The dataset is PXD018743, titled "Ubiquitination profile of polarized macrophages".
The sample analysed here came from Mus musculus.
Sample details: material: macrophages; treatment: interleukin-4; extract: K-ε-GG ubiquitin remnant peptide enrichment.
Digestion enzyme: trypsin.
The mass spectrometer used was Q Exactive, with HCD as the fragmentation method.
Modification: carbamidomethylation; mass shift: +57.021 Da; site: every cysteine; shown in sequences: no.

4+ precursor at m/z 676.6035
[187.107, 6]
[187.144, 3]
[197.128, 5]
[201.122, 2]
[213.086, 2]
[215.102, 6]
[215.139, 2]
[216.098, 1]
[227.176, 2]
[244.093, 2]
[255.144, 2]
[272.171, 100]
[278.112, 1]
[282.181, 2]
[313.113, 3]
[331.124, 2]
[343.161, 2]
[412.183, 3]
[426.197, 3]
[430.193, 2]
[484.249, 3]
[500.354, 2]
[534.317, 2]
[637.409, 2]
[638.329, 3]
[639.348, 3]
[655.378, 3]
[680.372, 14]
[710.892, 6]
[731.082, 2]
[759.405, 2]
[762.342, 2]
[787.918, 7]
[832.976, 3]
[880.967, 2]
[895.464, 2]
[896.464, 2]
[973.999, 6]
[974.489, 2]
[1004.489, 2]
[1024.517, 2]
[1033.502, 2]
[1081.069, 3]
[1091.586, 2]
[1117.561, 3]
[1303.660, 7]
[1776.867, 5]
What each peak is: 187.107 -> a2, 187.144 -> internal LT-CO, 197.128 -> internal PV, 201.122 -> internal SI, 213.086 -> internal DP, 215.102 -> b2, 215.139 -> internal LT, 216.098 -> internal QS, 227.176 -> internal IL, 244.093 -> internal DQ, 255.144 -> y2-NH3, 272.171 -> y2, 313.113 -> internal DQS-H2O, 331.124 -> internal DQS, 343.161 -> b3, 412.183 -> b4-H2O, 430.193 -> b4, 484.249 -> y4, 638.329 -> y10²⁺, 680.372 -> y6, 787.918 -> y13²⁺, 880.967 -> y15²⁺, 895.464 -> b16-H2O²⁺, 973.999 -> y17²⁺, 1024.517 -> y18²⁺, 1033.502 -> y9, 1081.069 -> y19²⁺
Assignment: VDQSILTGESVSVIK[GG]HTDPVPDPR (prob. 99%)
Elemental formula: C116H191N33O41
Backbone bonds with an ion: 13 of 23
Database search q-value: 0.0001
Measured neutral mass: 2702.385 Da